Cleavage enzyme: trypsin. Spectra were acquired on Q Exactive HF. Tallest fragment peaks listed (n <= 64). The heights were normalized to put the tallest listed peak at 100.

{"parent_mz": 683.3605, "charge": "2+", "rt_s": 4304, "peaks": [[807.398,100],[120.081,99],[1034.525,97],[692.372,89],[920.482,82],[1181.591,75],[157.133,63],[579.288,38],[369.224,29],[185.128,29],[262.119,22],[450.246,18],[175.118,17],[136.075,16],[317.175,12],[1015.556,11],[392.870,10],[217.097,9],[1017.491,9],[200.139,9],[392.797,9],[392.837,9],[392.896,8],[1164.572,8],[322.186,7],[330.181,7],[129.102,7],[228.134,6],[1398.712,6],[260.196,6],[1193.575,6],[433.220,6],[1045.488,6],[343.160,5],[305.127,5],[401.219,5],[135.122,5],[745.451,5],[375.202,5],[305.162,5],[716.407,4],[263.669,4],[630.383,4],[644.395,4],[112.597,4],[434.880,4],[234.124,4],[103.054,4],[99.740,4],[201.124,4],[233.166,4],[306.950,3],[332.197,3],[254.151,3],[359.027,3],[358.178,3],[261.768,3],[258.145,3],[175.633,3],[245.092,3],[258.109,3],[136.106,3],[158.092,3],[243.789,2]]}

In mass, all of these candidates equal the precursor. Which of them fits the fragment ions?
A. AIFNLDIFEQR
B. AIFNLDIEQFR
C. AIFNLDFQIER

Final answer: B, AIFNLDIEQFR. Matches (b and y ions) = 9 for A, 11 for B and 8 for C.

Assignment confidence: 0.99
Marked peaks: imm F (120.081), a2 (157.133), y1-NH3 (158.092), y1 (175.118), b2 (185.128), int(NL-CO) (200.139), int(NL) (228.134), int(FN-CO) (234.124), int(EQ) (258.109), int(FN) (262.119), y2-NH3 (305.162), y2 (322.186), b3 (332.197), int(NLD) (343.160), int(IFN) (375.202), y3-NH3 (433.220), y3 (450.246), y4 (579.288), y5 (692.372), y6 (807.398), y7 (920.482), y8-NH3 (1017.491), y8 (1034.525), y9-NH3 (1164.572), y9 (1181.591)